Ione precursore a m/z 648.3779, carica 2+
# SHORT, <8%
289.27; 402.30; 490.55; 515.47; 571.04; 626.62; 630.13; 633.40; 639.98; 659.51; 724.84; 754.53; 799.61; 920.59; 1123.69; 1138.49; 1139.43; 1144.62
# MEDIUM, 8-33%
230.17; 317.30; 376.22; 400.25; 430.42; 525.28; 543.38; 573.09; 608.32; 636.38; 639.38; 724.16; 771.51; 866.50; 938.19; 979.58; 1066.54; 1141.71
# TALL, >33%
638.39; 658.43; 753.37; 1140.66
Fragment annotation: y1 376.22 | y2 525.28 | y3 638.39 | y4 753.37 | y5 866.50 | y6 979.58 | y6^2+ 490.55 | b1 317.30 | b2 430.42 | b3 543.38 | b4 658.43 | b5 771.51 | b6 920.59 | a1 289.27 | a2 402.30 | a3 515.47 | b4 13C 659.51
Match: [TMT6plex]-SLLDIC[Methylthio]K[TMT6plex]
Chance of being right: 99%
Modified residues: a TMT 6/10/11-plex tag on the N-terminus, methylthio (MMTS) blocking on C6 and a TMT 6/10/11-plex tag on K7
Formula: C51[13C]8H104N10[15N]2O15S2
Monoisotopic mass: 1294.7395 Da
Error: +1.4 ppm
Intensity explained: 61%
Protein: WASH complex subunit 4 (WASHC4, Q2M389)
Location: 339-345
Measured neutral mass: 1294.741 Da
Order taken from the database: none

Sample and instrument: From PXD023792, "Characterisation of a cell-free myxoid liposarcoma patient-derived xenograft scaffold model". This one is from Homo sapiens. Cleavage enzyme: trypsin. Which instrument and fragmentation? Orbitrap Fusion and CID. Low-resolution MS/MS; allow 0.5 m/z on fragment masses.